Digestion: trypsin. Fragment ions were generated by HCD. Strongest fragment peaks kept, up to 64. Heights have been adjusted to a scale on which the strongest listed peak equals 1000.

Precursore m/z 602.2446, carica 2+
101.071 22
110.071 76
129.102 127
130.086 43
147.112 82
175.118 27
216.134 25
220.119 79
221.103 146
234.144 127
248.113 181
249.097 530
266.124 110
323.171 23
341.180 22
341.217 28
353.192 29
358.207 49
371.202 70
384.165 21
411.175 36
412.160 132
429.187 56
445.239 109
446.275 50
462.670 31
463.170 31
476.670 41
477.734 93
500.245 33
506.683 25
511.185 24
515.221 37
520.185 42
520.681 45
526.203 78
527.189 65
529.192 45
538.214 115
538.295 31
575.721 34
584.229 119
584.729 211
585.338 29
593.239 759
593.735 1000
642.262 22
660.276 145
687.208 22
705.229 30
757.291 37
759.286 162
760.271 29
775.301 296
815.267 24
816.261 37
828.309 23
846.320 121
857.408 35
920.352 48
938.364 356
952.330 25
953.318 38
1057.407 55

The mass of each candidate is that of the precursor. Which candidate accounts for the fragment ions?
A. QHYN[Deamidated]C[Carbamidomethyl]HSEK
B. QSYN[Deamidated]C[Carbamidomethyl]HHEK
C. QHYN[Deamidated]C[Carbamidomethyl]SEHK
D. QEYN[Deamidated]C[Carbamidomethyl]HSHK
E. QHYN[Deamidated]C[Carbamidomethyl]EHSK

Answer: E (QHYN[Deamidated]C[Carbamidomethyl]EHSK). Totals of matched b and y ions: 9 for A, 3 for B, 9 for C, 4 for D and 11 for E.

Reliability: 0.99
What each peak is: precursor-NH3 2+ 593.735, precursor-H2O 2+ 593.239, b2-NH3 249.097, y7 938.364, y6 775.301, b2-H2O 248.113, y5 660.276, b3-NH3 412.160, y2 234.144, y1-H2O 129.102, y8 2+ 538.214, b2 266.124, y1 147.112, b4-H2O 526.203, immonium H 110.071, y3 371.202, b4-NH3 527.189, b3 429.187, y8-H2O 1057.407, y7-H2O 920.352, b8-NH3 2+ 520.681, b8 2+ 529.192, y1-NH3 130.086, b8-H2O 2+ 520.185, b7-H2O 2+ 476.670, b7-NH3 953.318, b6-NH3 816.261, y6-H2O 757.291, b3-H2O 411.175, y4 500.245, y3-H2O 353.192, y2-H2O 216.134, b7-H2O 952.330, b6-H2O 815.267, y5-H2O 642.262, a1 101.071